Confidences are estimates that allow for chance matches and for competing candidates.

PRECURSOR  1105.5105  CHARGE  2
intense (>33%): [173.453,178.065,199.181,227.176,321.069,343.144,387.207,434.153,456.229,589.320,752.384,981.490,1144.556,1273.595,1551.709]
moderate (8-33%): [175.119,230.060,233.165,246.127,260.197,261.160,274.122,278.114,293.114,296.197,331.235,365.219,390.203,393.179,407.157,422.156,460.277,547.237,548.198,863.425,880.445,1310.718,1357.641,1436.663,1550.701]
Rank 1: LLC[+57.0215]C[+57.0215]INYEYTQYEEALK
Conf.: secure
Formula: C98H148N22O32S2
Monoisotopic mass: 2209.0071 Da
Precursor mass error: -0.3 ppm
Share of listed intensity explained: 65%
Species: Fusobacterium nucleatum
Observed mass: 2209.006 Da
Stretches of unproven order: L16-K17
Ion assignments: 260.197: y2; 331.235: y3; 460.277: y4; 589.320: y5; 752.384: y6; 880.445: y7; 981.490: y8; 1144.556: y9; 1273.595: y10; 1436.663: y11; 1550.701: y12; 227.176: b2; 387.207: b3; 547.237: b4; 199.181: a2; 246.127: LC[+57.0215]-CO internal; 274.122: LC[+57.0215] internal; 278.114: NY internal; 293.114: YE internal; 321.069: C[+57.0215]C[+57.0215] internal; 393.179: YTQ internal; 407.157: NYE internal; 422.156: YEE internal; 434.153: LC[+57.0215]C[+57.0215] internal; 548.198: C[+57.0215]C[+57.0215]IN internal; 1551.709: y12 isotope

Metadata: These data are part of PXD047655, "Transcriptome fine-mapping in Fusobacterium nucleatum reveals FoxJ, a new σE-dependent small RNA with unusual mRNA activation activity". Species: Fusobacterium nucleatum subsp. nucleatum ATCC 23726. Proteins were proteolysed with trypsin. Recorded with HCD fragmentation (instrument: Orbitrap Fusion).